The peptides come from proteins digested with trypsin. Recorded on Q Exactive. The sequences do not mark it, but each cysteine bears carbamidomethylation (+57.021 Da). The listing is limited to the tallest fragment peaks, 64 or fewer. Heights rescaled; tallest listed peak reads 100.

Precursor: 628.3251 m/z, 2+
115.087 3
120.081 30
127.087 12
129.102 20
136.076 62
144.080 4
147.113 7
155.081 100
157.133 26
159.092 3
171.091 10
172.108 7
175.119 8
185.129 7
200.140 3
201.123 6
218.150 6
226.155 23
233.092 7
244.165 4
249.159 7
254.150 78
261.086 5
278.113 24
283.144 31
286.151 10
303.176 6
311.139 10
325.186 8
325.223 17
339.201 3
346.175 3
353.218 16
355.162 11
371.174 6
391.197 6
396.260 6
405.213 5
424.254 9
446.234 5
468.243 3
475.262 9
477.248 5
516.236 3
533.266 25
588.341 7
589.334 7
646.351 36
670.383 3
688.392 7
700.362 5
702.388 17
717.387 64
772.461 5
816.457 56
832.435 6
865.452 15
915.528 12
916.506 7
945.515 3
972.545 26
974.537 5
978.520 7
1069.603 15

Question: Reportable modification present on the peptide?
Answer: No.

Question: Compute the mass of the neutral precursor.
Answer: 1254.636 Da, from (m/z − 1.00728) × 2.

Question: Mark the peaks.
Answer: 175.12 [y1 +R], 303.18 [y3 +AG], 475.26 [y5 +AT], 588.34 [y6 +L], 702.39 [y7 +N], 865.45 [y8 +Y], 278.11 [b2 +YN], 391.20 [b3 +L], 286.15 [y3-NH3], 261.09 [b2-NH3], 136.08 [imm. Y]

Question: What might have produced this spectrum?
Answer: YNLYNLATAGR
How sure: high, 99%

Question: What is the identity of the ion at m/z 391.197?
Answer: Assignment for m/z 391.197: b3, i.e. the first 3 residues (YNL), charge 1+.

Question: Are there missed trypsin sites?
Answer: None.

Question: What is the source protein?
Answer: Small ribosomal subunit protein uS4m (NAM9, Q7SA90), residues 24 to 34.

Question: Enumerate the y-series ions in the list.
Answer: y1, y3, y5, y6, y7 and y8.